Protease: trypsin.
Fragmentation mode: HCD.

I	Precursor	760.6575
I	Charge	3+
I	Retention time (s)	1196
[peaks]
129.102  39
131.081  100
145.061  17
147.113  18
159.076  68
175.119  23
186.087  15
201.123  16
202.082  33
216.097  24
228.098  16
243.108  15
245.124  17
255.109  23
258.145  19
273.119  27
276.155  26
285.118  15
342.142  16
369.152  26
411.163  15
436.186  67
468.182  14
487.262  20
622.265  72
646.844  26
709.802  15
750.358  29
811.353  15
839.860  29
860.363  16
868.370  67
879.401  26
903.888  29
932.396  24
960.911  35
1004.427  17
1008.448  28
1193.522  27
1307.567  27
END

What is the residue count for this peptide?
23 residues long.

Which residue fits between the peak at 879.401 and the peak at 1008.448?
Peak-to-peak difference 129.047; matches glutamate (E), residue mass 129.043.

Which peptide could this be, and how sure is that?
1. SAGGSGGAGGGEQNGQEEKWC(+57.02)EK (0.99)

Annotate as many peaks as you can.
129.102 is y1-H2O, 131.081 is a2, 145.061 is int(GS), 147.113 is y1, 159.076 is b2, 186.087 is int(GQ), 202.082 is int(GGS), 216.097 is b3, 243.108 is int(QN), 245.124 is a4, 255.109 is b4-H2O, 258.145 is y2-H2O, 273.119 is b4, 276.155 is y2, 342.142 is b5-H2O, 436.186 is y3, 622.265 is y4, 709.802 is y11-NH3^2, 750.358 is y5, 811.353 is y13^2, 839.860 is y14^2, 868.370 is y15^2, 879.401 is y6, 903.888 is y16^2, 932.396 is y17^2, 960.911 is y18^2, 1004.427 is y19^2, 1008.448 is y7, 1193.522 is y9, 1307.567 is y10

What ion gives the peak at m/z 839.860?
You are looking at y14^2 at m/z 839.860, which corresponds to the last 14 residues (GGEQNGQEEKWCEK), charge 2+.

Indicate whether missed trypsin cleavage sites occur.
missed=1; after K19.

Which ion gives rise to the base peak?
Ion: a2. m/z: 131.081. Corresponds to the first 2 residues (SA), charge 1+, minus CO.